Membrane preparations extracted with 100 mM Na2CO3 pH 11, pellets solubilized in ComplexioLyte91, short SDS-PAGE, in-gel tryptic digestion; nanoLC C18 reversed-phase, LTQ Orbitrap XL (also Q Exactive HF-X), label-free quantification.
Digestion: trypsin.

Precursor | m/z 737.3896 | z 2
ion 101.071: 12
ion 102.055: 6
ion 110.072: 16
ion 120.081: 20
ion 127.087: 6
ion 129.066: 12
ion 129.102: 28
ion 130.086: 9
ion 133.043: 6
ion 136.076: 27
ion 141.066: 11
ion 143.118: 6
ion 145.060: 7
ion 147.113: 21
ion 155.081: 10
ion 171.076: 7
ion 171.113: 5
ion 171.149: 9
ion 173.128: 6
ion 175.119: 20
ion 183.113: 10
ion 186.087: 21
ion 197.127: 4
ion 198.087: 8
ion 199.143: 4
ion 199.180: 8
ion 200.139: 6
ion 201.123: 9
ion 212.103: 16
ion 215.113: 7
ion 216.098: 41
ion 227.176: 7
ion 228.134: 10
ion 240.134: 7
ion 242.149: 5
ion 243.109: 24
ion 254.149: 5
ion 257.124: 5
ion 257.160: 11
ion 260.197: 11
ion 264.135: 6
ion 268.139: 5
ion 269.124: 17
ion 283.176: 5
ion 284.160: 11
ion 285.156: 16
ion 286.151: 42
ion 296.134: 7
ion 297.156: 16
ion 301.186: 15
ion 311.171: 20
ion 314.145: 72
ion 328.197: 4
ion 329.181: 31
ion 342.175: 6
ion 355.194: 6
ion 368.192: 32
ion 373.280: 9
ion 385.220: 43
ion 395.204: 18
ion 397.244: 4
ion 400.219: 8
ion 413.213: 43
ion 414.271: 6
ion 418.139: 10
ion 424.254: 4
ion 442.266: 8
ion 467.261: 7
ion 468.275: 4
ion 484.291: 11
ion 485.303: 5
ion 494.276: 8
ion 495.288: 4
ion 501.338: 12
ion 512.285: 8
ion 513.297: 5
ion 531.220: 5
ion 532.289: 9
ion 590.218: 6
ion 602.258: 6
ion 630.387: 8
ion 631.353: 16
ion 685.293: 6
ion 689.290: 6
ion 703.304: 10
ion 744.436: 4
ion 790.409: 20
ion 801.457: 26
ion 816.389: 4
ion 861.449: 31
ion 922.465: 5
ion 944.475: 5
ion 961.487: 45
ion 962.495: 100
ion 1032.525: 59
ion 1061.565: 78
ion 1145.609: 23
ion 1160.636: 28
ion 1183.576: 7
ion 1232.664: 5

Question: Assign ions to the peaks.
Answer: 147.113 -> y1; 260.197 -> y2; 373.280 -> y3; 501.338 -> y4; 630.387 -> y5; 790.409 -> y6; 861.449 -> y7; 962.495 -> y8; 1061.565 -> y9; 1160.636 -> y10; 129.066 -> b2; 186.087 -> b3; 243.109 -> b4; 314.145 -> b5; 413.213 -> b6; 512.285 -> b7; 129.102 -> y1-H2O; 130.086 -> y1-NH3; 296.134 -> b5-H2O; 395.204 -> b6-H2O; 494.276 -> b7-H2O; 101.071 -> a2; 215.113 -> a4; 286.151 -> a5; 385.220 -> a6; 484.291 -> a7; 228.134 -> int. GAV; 257.124 -> int. AGGA; 285.156 -> int. GGAV; 418.139 -> int. C[+57.0215]EQ; 531.220 -> int. C[+57.0215]EQL; 102.055 -> E immonium; 133.043 -> C(cam) immonium

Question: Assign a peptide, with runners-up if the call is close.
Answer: GAGGAVVTAC[+57.0215]EQLLK
Reliability: very strong
Other contenders: n/a